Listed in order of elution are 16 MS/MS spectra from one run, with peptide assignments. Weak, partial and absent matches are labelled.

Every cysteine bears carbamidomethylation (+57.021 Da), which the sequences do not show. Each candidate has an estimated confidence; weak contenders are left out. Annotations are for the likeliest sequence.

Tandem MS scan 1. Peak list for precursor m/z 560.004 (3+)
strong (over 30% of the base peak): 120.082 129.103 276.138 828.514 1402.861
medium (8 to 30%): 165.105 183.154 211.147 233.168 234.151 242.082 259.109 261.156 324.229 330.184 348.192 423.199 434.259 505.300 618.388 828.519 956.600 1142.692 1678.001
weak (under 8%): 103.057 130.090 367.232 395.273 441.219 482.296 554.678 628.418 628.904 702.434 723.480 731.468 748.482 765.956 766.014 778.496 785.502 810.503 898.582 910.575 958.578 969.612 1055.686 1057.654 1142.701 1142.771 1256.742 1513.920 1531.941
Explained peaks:
434.259: y4
505.300: y5 +A
618.388: y6 +L
731.468: y7 +L
828.519: y8 +P
956.600: y9 +K
1055.686: y10 +V
1142.701: y11 +S
1402.861: y13 +FL
765.956: y14(2+) +Q
276.138: b2 +FQ
423.199: b3 +F
129.103: y1-18
810.503: y8-18
1513.920: y14-17
259.109: b2-17
1678.001: parent
324.229: int PLL
348.192: int FLS
482.296: int PLLAS
120.082: immonium F
Proposed peptide: FQFLSVKPLLASLSK (firm, 99%)
Molecular formula: C81H132N18O20

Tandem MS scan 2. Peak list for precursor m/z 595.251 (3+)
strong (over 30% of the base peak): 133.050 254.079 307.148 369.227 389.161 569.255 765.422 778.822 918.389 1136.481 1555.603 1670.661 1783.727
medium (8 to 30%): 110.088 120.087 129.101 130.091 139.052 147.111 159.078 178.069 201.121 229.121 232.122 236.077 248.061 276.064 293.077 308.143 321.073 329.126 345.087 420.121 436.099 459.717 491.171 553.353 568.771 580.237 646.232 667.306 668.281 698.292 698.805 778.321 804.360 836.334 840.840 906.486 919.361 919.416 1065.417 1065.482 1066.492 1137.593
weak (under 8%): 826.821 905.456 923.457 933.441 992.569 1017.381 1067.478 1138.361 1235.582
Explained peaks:
147.111: y1 +K
307.148: y2 +C
804.360: y6
918.389: y8 +GG
1065.482: y9 +F
1136.481: y10 +A
1235.582: y11 +V
698.292: y12(2+) +C
1555.603: y13 +C
778.321: y13(2+)
1670.661: y14 +D
229.121: b2 +ID
129.101: y1-18
826.821: y14-18(2+)
201.121: a2
436.099: int DCC
Proposed peptide: IDCCVAFGGHSCLCK (firm, 99%)
Molecular formula: C72H114N22O23S4

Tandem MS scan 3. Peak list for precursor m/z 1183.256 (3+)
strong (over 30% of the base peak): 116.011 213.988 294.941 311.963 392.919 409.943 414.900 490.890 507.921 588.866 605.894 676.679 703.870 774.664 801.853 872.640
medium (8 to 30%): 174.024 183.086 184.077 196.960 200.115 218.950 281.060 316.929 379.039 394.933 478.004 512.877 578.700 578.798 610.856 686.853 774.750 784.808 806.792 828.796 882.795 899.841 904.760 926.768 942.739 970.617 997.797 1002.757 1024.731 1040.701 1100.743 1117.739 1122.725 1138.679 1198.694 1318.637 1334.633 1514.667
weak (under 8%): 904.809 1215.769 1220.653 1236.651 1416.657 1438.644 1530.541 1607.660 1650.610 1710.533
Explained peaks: no assignments
Proposed peptide: none found

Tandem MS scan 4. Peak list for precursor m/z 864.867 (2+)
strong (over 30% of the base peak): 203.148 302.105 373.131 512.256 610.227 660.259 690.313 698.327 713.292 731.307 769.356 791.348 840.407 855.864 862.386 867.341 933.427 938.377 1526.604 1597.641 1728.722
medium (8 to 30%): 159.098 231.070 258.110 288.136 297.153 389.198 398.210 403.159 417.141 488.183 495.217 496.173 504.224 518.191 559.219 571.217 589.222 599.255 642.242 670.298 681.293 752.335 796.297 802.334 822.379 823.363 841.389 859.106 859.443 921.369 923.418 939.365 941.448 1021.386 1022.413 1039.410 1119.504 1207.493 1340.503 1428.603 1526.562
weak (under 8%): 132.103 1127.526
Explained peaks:
132.103: y1 +I
389.198: y4 +DAA
504.224: y5 +D
690.313: y6 +W
791.348: y7 +T
862.386: y8 +A
933.427: y9 +A
1119.504: y10 +W
496.173: b5
610.227: b6 +N
796.297: b7 +W
867.341: b8 +A
938.377: b9 +A
1039.410: b10 +T
1340.503: b12 +WD
1526.604: b14 +DA
1597.641: b15 +A
297.153: b4-98
398.210: b5-98
512.256: b6-98
698.327: b7-98
769.356: b8-98
840.407: b9-98
941.448: b10-98
1022.413: b10-17
1127.526: b11-98
1207.493: b11-18
1428.603: b14-98
855.864: parent-18(2+)
1728.722: parent
373.131: int DDAA
403.159: int TWD
417.141: int WDD
Proposed peptide: VGS[Phospho]ATNWAATWDDAAI (fair, 75%) or VGSAT[Phospho]NWAATWDDAAI (speculative, 25%)

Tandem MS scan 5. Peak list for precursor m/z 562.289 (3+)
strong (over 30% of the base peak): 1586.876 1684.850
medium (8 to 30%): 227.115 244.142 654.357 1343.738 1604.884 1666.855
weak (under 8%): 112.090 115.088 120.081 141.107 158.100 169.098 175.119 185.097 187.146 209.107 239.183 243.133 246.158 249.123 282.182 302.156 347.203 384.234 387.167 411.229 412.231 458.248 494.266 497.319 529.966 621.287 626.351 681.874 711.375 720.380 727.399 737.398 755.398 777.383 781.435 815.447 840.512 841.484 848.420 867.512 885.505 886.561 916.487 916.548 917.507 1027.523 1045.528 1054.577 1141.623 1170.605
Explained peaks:
175.119: y1 +R
246.158: y2 +A
347.203: y3 +T
494.266: y4 +F
244.142: b2 +SR
412.231: b4 +PA
654.357: b6 +LE
755.398: b7 +T
1343.738: y12-98
227.115: b2-17
737.398: b7-18
384.234: a4
1684.850: parent
282.182: int PAL
120.081: immonium F
Proposed peptide: SRPALETIRS[Phospho]FTAR (fair, 75%) or SRPALET[Phospho]IRSFTAR (speculative, 25%)

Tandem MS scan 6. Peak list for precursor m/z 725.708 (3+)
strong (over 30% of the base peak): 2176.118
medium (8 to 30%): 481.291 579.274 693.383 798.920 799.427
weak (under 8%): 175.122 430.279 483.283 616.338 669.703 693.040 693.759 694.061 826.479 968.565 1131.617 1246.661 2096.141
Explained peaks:
175.122: y1 +R
430.279: y4 +LAA
616.338: y6 +GE
826.479: y8 +PL
968.565: y10 +AA
1131.617: y11 +Y
1246.661: y12 +D
798.920: y15(2+) +PPR
579.274: b5
481.291: b5-98
693.040: parent-98(3+)
Proposed peptide: VAART[Phospho]PPRDYAAPLGELAAR (good, 90%)
Molecular formula: C92H152N29O30P

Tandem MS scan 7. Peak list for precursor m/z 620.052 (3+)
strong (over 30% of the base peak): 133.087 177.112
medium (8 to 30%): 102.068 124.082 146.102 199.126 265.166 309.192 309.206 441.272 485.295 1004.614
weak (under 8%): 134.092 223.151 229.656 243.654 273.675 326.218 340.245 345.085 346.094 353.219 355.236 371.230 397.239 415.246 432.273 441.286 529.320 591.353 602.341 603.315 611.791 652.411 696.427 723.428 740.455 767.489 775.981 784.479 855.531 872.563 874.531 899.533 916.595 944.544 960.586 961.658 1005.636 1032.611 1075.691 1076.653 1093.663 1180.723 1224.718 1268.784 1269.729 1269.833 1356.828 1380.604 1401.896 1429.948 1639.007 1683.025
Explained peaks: no assignments
Proposed peptide: unidentified

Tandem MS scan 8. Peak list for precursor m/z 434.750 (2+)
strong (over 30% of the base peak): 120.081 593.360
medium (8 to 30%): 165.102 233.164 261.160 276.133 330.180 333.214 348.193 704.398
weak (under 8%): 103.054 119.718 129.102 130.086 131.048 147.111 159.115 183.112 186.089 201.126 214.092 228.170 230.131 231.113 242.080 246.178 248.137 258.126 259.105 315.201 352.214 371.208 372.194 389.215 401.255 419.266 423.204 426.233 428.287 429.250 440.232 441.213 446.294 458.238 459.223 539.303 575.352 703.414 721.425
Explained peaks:
147.111: y1 +K
246.178: y2 +V
333.214: y3 +S
446.294: y4 +L
593.360: y5 +F
721.425: y6 +Q
276.133: b2 +FQ
423.204: b3 +F
129.102: y1-18
130.086: y1-17
228.170: y2-18
315.201: y3-18
428.287: y4-18
575.352: y5-18
703.414: y6-18
704.398: y6-17
352.214: y6-18(2+)
258.126: b2-18
259.105: b2-17
248.137: a2
426.233: parent-17(2+)
233.164: int FL-28
261.160: int FL
330.180: int FLS-18
348.193: int FLS
389.215: int QFL
120.081: immonium F
Proposed peptide: FQFLSVK (good, 90%)
Molecular formula: C43H65N9O10

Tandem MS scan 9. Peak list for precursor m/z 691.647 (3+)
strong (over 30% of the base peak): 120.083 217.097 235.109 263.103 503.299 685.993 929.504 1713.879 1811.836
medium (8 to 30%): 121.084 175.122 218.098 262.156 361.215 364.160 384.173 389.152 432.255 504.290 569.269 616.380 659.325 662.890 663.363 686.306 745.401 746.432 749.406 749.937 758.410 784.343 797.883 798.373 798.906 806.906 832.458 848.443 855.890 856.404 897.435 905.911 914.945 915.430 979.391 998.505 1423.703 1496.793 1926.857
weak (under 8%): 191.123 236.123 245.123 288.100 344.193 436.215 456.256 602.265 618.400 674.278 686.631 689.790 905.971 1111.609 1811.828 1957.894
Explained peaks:
175.122: y1 +R
361.215: y3 +VS
432.255: y4 +A
503.299: y5 +A
616.380: y6 +L
832.458: y8 +SE
929.504: y9 +P
797.883: y15(2+)
905.911: y17(2+) +TD
263.103: b2 +FD
245.123: y2-17
344.193: y3-17
456.256: y9-18(2+)
1111.609: y11-98
1496.793: y15-98
235.109: a2
120.083: immonium F
Proposed peptide: FDTDGDGRIS[Phospho]PSELAAVSR (firm, 99%)
Molecular formula: C83H134N25O35P

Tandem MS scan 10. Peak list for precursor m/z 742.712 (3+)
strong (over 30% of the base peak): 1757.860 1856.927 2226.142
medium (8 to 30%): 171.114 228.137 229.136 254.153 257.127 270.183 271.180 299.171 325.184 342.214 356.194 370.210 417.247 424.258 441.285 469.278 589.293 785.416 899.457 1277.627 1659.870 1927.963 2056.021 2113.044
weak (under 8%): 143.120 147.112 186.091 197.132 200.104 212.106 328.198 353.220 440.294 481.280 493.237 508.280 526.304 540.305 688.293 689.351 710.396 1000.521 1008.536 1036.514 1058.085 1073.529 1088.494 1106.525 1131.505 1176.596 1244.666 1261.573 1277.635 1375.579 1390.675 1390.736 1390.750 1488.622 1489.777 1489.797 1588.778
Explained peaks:
147.112: y1 +K
417.247: y4 +NGV
589.293: y6 +GD
785.416: y8 +PV
899.457: y9 +N
1036.514: y10 +H
1375.579: y13 +TAS[Phospho]
688.293: y13(2+)
1757.860: y17
1856.927: y18 +V
1927.963: y19 +A
2056.021: y21 +GA
2113.044: y22 +G
171.114: b2 +LG
228.137: b3 +G
299.171: b4 +A
370.210: b5 +A
469.278: b6 +V
526.304: b7 +G
1277.627: y13-98
1489.777: y15-98
1659.870: y17-98
508.280: b7-18
143.120: a2
342.214: a5
441.285: a6
2226.142: parent
200.104: int GAA
257.127: int GGAA
270.183: int VGL
Proposed peptide: LGGAAVGLVITAS[Phospho]HNPVGDNGVK (fair, 80%) or LGGAAVGLVIT[Phospho]ASHNPVGDNGVK (speculative, 20%)

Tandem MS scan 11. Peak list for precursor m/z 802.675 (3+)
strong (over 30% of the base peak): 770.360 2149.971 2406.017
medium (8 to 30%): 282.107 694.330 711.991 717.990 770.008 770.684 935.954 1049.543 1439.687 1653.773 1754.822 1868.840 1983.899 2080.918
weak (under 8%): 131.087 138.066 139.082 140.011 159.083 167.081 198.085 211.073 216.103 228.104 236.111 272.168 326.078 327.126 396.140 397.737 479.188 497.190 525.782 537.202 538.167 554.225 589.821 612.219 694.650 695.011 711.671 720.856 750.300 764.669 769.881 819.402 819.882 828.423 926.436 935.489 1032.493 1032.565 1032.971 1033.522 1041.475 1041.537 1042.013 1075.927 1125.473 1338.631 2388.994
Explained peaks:
272.168: y2 +PR
1049.543: y9
1338.631: y11 +CE
1439.687: y12 +T
769.881: y13(2+) +V
1653.773: y14 +D
1754.822: y15 +T
1868.840: y16 +N
1983.899: y17 +D
2080.918: y18 +P
326.078: b3 +SAS[Phospho]
935.489: y8-17
926.436: y16-17(2+)
2149.971: y19-98
554.225: b6-98
770.008: parent-98(3+)
2406.017: parent
Proposed peptide: SAS[Phospho]PDNTDVTCEPTGHQTRPR (tentative, 55%) or S[Phospho]ASPDNTDVTCEPTGHQTRPR (tentative, 45%)

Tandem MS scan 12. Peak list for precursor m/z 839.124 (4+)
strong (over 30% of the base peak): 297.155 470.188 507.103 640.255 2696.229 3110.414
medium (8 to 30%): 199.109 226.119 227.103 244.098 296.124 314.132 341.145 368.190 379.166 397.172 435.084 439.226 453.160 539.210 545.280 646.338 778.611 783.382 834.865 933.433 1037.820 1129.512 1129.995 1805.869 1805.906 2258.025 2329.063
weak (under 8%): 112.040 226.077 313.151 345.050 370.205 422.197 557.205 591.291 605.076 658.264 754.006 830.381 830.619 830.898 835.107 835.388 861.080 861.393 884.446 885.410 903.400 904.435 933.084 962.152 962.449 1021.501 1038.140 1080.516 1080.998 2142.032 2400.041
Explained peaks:
545.280: y4
646.338: y5 +T
783.382: y6 +H
884.446: y7 +T
1021.501: y8 +H
1805.869: y16
2258.025: y20
1129.512: y20(2+)
2329.063: y21 +A
2400.041: y22 +A
2696.229: y25 +PQA
933.084: y26(3+) +T
3110.414: y29 +PES
244.098: b2 +[Acetyl]-SN
341.145: b3 +P
470.188: b4 +E
658.264: b6 +ST
903.400: b26(3+)
1080.516: y20-98(2+)
453.160: b4-17
539.210: b5-18
640.255: b6-18
313.151: a3
834.865: parent-17(4+)
199.109: int TP
226.119: int PQ
227.103: int PE
297.155: int PQA
Proposed peptide: [Acetyl]-SNPESTPQAAAPSTS[Phospho]PPSHAGHTHTHTPLCR (fair, 65%) or [Acetyl]-SNPESTPQAAAPS[Phospho]TSPPSHAGHTHTHTPLCR (speculative, 10%) or [Acetyl]-SNPESTPQAAAPST[Phospho]SPPSHAGHTHTHTPLCR (speculative, 10%)

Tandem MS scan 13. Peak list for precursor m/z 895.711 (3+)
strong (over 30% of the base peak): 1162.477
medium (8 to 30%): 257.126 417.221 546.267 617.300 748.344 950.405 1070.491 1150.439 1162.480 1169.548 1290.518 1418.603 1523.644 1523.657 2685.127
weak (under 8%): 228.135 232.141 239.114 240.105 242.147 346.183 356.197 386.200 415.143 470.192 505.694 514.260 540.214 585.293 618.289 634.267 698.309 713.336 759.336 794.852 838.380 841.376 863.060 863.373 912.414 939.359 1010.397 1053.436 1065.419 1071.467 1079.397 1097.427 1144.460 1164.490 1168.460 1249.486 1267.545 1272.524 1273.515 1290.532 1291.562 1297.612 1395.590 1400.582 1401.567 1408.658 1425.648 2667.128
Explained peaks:
232.141: y2 +GR
346.183: y3 +N
417.221: y4 +A
546.267: y5 +E
617.300: y6 +A
748.344: y7 +M
863.373: y8 +D
950.405: y9 +S
1065.419: y10 +D
1162.480: y11 +P
1290.532: y12 +Q
1418.603: y13 +Q
759.336: y14(2+) +V
794.852: y15(2+) +A
838.380: y16(2+) +S
242.147: b2 +LQ
939.359: b9
1010.397: b10 +A
1097.427: b11 +S
1168.460: b12 +A
1267.545: b13 +V
1395.590: b14 +Q
1523.644: b15 +Q
1144.460: y11-18
1272.524: y12-18
1273.515: y12-17
1400.582: y13-18
1401.567: y13-17
841.376: b9-98
912.414: b10-98
1079.397: b11-18
1070.491: b12-98
1150.439: b12-18
1169.548: b13-98
1297.612: b14-98
1425.648: b15-98
863.060: parent-98(3+)
2685.127: parent
228.135: int VQ
257.126: int QQ
415.143: int PDSD
Proposed peptide: LQS[Phospho]SGSGNQASAVQQPDSDMAEANGR (tentative, 40%) or LQSS[Phospho]GSGNQASAVQQPDSDMAEANGR (speculative, 30%) or LQSSGS[Phospho]GNQASAVQQPDSDMAEANGR (speculative, 30%)

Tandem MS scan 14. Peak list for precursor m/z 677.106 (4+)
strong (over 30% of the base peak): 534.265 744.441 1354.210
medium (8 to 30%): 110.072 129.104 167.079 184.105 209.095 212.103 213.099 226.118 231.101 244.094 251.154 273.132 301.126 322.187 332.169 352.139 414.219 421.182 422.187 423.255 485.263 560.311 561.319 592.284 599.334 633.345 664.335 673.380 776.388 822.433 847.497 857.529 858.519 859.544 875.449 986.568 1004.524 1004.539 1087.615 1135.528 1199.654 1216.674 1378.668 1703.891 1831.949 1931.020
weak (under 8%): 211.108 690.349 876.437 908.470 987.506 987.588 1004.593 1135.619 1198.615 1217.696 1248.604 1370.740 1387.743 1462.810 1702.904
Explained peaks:
423.255: y3 +YLK
560.311: y4 +H
744.441: y6 +AI
857.529: y7 +L
986.568: y8 +E
1087.615: y9 +T
1702.904: y15
592.284: b5
332.169: b6(2+) +A
129.104: y1-18
599.334: y10-18(2+)
226.118: b2-17
322.187: b3-18
244.094: int ADG
421.182: int PDHA
534.265: int PDHAL
110.072: immonium H
Proposed peptide: NKPDHALVQMADGLQTELAIHYLK (good, 90%)
Molecular formula: C120H193N33O36S

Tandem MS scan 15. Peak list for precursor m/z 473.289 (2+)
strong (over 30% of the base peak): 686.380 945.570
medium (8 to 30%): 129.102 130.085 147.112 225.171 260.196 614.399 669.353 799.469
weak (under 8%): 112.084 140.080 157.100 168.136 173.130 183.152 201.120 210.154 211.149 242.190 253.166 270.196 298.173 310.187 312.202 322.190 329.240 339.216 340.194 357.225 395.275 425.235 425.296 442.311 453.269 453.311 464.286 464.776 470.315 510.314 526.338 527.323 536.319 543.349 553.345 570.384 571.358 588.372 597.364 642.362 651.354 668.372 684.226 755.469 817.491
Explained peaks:
147.112: y1 +K
260.196: y2 +I
270.196: b2 +RL
357.225: b3 +S
470.315: b4 +L
571.358: b5 +T
686.380: b6 +D
799.469: b7 +I
129.102: y1-18
130.085: y1-17
253.166: b2-17
339.216: b3-18
340.194: b3-17
553.345: b5-18
668.372: b6-18
669.353: b6-17
464.286: parent-18(2+)
464.776: parent-17(2+)
945.570: parent
Proposed peptide: RLSLTDIK (good, 90%)
Molecular formula: C41H76N12O13

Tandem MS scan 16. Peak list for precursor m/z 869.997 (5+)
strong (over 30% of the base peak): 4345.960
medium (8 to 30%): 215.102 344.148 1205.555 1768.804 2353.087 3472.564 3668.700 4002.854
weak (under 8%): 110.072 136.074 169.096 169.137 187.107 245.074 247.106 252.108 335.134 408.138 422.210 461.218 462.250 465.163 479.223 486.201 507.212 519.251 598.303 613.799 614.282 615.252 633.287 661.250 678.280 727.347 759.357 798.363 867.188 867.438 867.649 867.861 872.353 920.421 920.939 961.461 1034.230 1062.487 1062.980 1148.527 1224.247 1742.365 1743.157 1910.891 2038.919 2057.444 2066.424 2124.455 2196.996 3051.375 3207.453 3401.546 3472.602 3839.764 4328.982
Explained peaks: no assignments
Proposed peptide: none found

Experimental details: The study asks how abscisic acid signalling through protein phosphorylation changes during after-ripening, when barley seed dormancy is lost. Phosphoproteomes of embryos from barley grains were compared. Recorded for this sample: organism: Hordeum vulgare; material: seed embryo; extract: phosphopeptide enrichment (HAMMOC). Digestion protease: trypsin. Spectra from TripleTOF 5600.